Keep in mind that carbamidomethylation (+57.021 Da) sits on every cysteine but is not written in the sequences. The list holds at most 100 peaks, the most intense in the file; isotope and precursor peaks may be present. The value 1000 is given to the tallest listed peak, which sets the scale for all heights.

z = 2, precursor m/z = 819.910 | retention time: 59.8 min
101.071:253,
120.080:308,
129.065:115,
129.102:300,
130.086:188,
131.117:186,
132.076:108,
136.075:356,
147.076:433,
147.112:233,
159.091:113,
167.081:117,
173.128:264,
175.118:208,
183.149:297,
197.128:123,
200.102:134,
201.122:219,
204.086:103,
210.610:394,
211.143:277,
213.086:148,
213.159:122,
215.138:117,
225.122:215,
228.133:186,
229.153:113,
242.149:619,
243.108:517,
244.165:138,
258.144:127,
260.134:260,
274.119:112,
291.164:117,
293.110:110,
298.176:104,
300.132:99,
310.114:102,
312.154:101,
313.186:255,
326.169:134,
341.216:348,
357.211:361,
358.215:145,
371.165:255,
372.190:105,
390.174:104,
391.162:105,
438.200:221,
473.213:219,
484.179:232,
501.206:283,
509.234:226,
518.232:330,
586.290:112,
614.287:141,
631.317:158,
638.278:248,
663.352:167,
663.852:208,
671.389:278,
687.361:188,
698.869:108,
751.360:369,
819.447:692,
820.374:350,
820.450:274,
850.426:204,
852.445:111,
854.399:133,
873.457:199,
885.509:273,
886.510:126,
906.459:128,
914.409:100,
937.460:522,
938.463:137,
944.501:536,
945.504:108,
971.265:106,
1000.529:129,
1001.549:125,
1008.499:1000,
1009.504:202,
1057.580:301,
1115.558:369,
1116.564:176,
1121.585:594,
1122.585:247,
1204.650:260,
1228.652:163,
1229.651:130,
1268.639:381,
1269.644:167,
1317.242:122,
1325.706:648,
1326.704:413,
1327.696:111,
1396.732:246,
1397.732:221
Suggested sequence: AGNQFIASVLEAM[+15.9949]SGK
Confidence: almost certain, 99%
Elemental formula: C70H115N19O24S; Calculated monoisotopic mass: 1637.8083 Da; Intensity explained: 41%; Backbone bonds with an ion: 13 of 15; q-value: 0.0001; Measured neutral mass: 1637.805 Da; Cleavage: one end was not made by the enzyme; Residues the ladder does not order: A1-G2, S14-G15
Peak labels: y1 at 147.11, y3 at 291.16, y4 at 438.20, y5 at 509.23, y6 at 638.28, y7 at 751.36, y8 at 850.43, y9 at 937.46, y10 at 1008.50, y11 at 1121.59, y12 at 1268.64, b2 at 129.07, b3 at 243.11, b4 at 371.17, b5 at 518.23, b6 at 631.32, y1-H2O at 129.10, y1-NH3 at 130.09, y7-CH4SO at 687.36, y9-CH4SO at 873.46, y10-CH4SO at 944.50, y11-CH4SO at 1057.58, y12-CH4SO at 1204.65, b5-NH3 at 501.21, b6-NH3 at 614.29, a2 at 101.07, internal ASV at 258.14, internal NQF at 390.17, F immonium at 120.08, y9 iso1 at 938.46, y10-CH4SO iso1 at 945.50, y10 iso1 at 1009.50, y11 iso1 at 1122.59, y12 iso1 at 1269.64

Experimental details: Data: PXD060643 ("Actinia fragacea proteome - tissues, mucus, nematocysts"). The specimen is from Actinia fragacea. Proteome survey of the sea anemone Actinia fragacea, comparing the venomous nematocyst extract with four tissues (acrorhagi, tentacles, mesenteric filaments, column) and mucus secretion. Nematocysts were isolated from pooled tentacles of specimen batches, and tissues and mucus were dissected from three specimens, to catalogue toxins, antimicrobial peptides and other bioactive proteins. Conditions of this sample: extract: SDT buffer protein extract, trypsin digest. Proteolysis was carried out with trypsin. Acquired on Q Exactive HF with HCD.